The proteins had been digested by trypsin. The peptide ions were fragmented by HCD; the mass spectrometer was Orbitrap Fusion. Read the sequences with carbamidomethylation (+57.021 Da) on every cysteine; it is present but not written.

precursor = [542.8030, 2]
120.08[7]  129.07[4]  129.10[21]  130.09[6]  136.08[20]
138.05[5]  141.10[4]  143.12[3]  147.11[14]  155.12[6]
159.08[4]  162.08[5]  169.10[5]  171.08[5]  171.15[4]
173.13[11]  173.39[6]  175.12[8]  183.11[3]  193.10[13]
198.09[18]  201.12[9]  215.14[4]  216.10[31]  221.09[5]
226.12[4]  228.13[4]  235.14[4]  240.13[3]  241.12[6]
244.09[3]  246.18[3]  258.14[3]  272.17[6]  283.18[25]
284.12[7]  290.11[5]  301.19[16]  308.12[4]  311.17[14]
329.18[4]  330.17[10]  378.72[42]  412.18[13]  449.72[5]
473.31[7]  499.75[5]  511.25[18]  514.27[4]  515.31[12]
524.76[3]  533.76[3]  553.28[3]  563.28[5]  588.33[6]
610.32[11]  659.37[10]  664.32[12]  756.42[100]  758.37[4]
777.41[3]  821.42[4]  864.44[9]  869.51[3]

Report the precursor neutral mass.
Multiplying (m/z − 1.00728) by 2 gives a neutral mass of 1083.591 Da.

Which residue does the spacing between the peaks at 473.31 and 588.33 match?
The residue mass of aspartate (D) is 115.03, which matches the gap of 115.02.

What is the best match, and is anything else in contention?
{"AGSLPADGAVVK": "99%"}

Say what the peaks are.
147.11 y1; 246.18 y2; 473.31 y5; 588.33 y6; 659.37 y7; 756.42 y8; 378.72 y8(2+); 869.51 y9; 129.07 b2; 216.10 b3; 329.18 b4; 129.10 y1-H2O; 130.09 y1-NH3; 198.09 b3-H2O; 311.17 b4-H2O; 821.42 b10-H2O; 301.19 a4; 141.10 int PA-CO; 169.10 int PA; 173.13 int SL-CO; 183.11 int SL-H2O; 201.12 int SL; 228.13 int GAV; 240.13 int GSL-H2O; 244.09 int ADG; 258.14 int GSL; 284.12 int PAD; 412.18 int PADGA; 511.25 int PADGAV

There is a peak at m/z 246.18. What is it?
m/z: 246.18 | Ion: y2 | Description: the last 2 residues (VK), charge 1+

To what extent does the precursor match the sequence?
Computed m/z 542.8035, giving -0.9 ppm error.

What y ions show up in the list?
y1, y2, y5, y6, y7, y8 and y9.